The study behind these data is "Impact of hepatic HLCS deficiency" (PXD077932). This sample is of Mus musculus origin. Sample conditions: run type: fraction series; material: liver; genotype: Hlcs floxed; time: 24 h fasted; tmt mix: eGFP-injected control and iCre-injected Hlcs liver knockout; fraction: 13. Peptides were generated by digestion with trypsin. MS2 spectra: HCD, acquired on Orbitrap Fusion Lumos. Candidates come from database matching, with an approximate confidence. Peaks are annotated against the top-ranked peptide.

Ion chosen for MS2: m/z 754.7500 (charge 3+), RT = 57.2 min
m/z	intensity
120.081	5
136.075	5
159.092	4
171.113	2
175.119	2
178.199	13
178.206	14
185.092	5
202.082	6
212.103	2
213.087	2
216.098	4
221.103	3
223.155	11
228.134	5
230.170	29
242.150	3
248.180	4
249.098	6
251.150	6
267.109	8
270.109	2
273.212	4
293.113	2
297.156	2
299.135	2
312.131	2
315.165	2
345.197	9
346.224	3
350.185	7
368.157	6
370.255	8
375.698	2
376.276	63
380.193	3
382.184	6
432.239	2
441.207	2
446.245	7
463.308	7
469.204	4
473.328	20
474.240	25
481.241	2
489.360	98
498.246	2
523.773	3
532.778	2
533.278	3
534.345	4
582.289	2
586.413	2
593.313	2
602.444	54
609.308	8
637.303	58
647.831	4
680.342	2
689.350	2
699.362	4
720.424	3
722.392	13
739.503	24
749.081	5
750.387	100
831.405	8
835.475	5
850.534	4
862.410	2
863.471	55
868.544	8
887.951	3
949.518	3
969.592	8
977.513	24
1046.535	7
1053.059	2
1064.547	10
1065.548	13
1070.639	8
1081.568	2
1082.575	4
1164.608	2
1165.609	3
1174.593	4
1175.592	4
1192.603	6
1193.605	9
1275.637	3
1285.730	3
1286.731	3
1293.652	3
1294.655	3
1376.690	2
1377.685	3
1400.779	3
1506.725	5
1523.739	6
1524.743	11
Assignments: y1 = 376.276; y2 = 489.360; y3 = 602.444; y4 = 739.503; y4^2 = 370.255; y5 = 868.544; y6 = 969.592; y7 = 1070.639; y9 = 1285.730; b1 = 345.197; b2 = 474.240; b3 = 637.303; b4 = 750.387; b5 = 863.471; b6 = 977.513; b7 = 1064.547; b8 = 1192.603; b9 = 1293.652; b11 = 1523.739; y5-H2O = 850.534; b7-H2O = 1046.535; b8-H2O = 1174.593; b9-H2O = 1275.637; b10-H2O = 1376.690; b10-NH3 = 1377.685; b11-NH3 = 1506.725; a2 = 446.245; a3 = 609.308; a4 = 722.392; a5 = 835.475; a6 = 949.518; a8 = 1164.608; precursor-NH3^3 = 749.081; internal NS = 202.082; internal SQ = 216.098; internal HI-CO = 223.155; internal IN = 228.134; internal EH-H2O = 249.098; internal HI = 251.150; internal EH = 267.109; internal EY = 293.113; internal INS-H2O = 297.156; internal INS = 315.165; internal TEH = 368.157; internal EHI = 380.193; internal TTEH = 469.204; internal TEHI = 481.241; immonium Y = 136.075; whole tag = 230.170; b7 isotope = 1065.548; a8 isotope = 1165.609; b8-H2O isotope = 1175.592; y9 isotope = 1286.731; b9 isotope = 1294.655; b11 isotope = 1524.743
Best match: (+229.16)-DEYLINSQTTEHIIK(+229.16) (prob. 0.99)
Modified residues: a TMT 6/10/11-plex tag on the N-terminus and a TMT 6/10/11-plex tag on K15
Formula: C95[13C]8H166N22[15N]2O32
Calculated mass: 2261.2309 Da
Precursor error: -1.2 ppm
Bonds covered: 14 of 14
Organism: Mus musculus
Neutral mass: 2261.228 Da